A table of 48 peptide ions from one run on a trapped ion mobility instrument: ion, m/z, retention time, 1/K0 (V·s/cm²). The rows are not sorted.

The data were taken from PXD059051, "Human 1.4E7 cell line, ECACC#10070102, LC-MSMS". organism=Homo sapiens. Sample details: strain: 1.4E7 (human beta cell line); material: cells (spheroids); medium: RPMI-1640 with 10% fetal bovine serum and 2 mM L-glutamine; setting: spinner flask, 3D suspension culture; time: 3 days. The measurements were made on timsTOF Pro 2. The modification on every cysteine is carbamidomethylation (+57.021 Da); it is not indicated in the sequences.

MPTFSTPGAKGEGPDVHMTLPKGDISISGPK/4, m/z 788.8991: 30.6 min, 1/K0 1.022
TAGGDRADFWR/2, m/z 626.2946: 17.7 min, 1/K0 0.908
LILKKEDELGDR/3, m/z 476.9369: 12.9 min, 1/K0 0.785
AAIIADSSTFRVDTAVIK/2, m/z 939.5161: 31.6 min, 1/K0 1.198
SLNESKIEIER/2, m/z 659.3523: 15.2 min, 1/K0 0.948
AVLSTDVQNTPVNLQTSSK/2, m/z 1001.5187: 25.0 min, 1/K0 1.145
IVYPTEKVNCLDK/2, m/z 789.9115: 19.0 min, 1/K0 1.083
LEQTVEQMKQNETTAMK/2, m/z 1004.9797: 15.4 min, 1/K0 1.166
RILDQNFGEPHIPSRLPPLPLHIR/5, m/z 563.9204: 33.8 min, 1/K0 0.878
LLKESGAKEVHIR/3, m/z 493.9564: 9.0 min, 1/K0 0.801
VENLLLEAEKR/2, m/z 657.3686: 25.7 min, 1/K0 0.963
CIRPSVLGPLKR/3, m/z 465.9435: 18.0 min, 1/K0 0.802
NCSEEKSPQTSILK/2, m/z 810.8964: 12.0 min, 1/K0 1.041
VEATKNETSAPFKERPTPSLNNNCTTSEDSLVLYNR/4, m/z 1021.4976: 24.7 min, 1/K0 1.011
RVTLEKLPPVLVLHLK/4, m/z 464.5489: 33.4 min, 1/K0 0.805
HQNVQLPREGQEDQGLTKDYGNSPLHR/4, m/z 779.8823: 17.6 min, 1/K0 0.967
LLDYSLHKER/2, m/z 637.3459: 13.9 min, 1/K0 0.956
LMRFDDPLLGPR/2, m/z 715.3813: 32.8 min, 1/K0 0.991
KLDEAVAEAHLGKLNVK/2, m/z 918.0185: 21.0 min, 1/K0 1.107
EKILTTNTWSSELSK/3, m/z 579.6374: 25.1 min, 1/K0 0.784
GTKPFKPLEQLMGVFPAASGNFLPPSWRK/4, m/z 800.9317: 41.9 min, 1/K0 1.036
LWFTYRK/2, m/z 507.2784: 25.0 min, 1/K0 0.829
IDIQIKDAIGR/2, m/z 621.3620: 25.8 min, 1/K0 0.940
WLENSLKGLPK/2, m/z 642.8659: 26.8 min, 1/K0 0.959
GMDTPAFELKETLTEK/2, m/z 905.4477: 31.7 min, 1/K0 1.143
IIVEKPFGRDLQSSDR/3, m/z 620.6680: 19.2 min, 1/K0 0.851
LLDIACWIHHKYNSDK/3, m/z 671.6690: 32.2 min, 1/K0 0.883
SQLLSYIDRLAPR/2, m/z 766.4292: 36.3 min, 1/K0 1.064
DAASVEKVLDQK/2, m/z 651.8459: 21.4 min, 1/K0 0.967
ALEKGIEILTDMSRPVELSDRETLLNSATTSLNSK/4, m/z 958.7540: 38.1 min, 1/K0 1.138
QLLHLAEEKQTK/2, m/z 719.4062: 12.8 min, 1/K0 1.009
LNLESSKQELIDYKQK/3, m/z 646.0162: 21.5 min, 1/K0 0.907
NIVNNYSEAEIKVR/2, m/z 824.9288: 21.7 min, 1/K0 1.066
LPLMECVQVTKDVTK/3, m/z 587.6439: 28.8 min, 1/K0 0.834
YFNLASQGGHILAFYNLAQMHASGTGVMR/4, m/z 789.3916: 40.3 min, 1/K0 1.012
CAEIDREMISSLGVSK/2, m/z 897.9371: 28.9 min, 1/K0 1.120
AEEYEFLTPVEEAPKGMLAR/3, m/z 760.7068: 35.0 min, 1/K0 0.995
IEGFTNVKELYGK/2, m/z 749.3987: 26.5 min, 1/K0 1.046
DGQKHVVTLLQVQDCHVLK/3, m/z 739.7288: 25.1 min, 1/K0 0.972
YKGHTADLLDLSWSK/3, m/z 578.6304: 30.5 min, 1/K0 0.801
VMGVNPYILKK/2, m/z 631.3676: 24.3 min, 1/K0 0.973
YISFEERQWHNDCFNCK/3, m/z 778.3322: 24.0 min, 1/K0 0.929
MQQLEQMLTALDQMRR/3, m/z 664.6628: 41.6 min, 1/K0 0.917
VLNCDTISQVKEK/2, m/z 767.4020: 14.6 min, 1/K0 1.044
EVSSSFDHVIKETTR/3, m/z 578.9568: 19.5 min, 1/K0 0.821
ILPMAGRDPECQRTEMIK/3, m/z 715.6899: 18.9 min, 1/K0 0.921
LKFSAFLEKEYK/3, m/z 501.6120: 28.1 min, 1/K0 0.792
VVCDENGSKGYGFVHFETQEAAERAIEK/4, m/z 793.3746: 27.3 min, 1/K0 0.977